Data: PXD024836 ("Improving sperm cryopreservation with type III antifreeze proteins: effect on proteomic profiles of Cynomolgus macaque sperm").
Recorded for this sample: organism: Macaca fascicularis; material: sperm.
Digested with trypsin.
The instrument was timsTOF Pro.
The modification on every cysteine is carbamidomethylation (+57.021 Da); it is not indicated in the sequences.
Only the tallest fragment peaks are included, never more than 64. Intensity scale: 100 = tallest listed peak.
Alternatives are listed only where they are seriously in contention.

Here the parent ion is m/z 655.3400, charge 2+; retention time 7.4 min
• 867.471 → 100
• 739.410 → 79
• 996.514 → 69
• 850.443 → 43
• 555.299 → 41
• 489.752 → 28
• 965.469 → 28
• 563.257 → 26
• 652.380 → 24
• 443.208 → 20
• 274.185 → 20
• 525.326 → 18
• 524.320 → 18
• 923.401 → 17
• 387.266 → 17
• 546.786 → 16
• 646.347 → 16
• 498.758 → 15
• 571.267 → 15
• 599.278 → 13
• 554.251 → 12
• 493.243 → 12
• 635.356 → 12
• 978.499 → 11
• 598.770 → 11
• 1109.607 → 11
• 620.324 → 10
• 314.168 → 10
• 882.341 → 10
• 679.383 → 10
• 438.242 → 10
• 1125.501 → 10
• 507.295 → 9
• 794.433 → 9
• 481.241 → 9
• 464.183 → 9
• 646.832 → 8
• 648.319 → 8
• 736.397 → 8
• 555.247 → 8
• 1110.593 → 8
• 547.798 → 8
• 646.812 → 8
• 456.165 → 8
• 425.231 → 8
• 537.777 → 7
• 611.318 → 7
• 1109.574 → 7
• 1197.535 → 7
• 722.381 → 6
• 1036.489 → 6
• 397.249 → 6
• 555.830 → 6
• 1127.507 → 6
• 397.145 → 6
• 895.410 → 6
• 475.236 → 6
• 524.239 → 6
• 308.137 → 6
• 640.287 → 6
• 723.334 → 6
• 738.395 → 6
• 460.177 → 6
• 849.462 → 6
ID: AEIEQSQHIVR (0.99)
PTMs: none | Formula: C55H92N18O19 | Monoisotopic mass: 1308.6786 Da | Explained intensity: 64% | Bonds covered: 8 of 10 | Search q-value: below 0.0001 | Observed mass: 1308.665 Da | Order not fixed by the main ion series: A1-E2, V10-R11
Peak annotations: 867.47 = y7, 739.41 = y6, 996.51 = y8, 850.44 = y7-NH3, 555.30 = y9 2+, 489.75 = y8-H2O 2+, 652.38 = y5, 443.21 = b4, 274.19 = y2, 524.32 = y4, 923.40 = b8, 387.27 = y3, 546.79 = y9-NH3 2+, 498.76 = y8 2+, 571.27 = b5, 635.36 = y5-NH3, 978.50 = y8-H2O, 1109.61 = y9, 314.17 = b3, 507.30 = y4-NH3, 646.83 = precursor-NH3 2+, 425.23 = y7-H2O 2+, 611.32 = y10-NH3 2+, 722.38 = y6-NH3, 1036.49 = b9, 895.41 = a8, 640.29 = b6-H2O, 849.46 = y7-H2O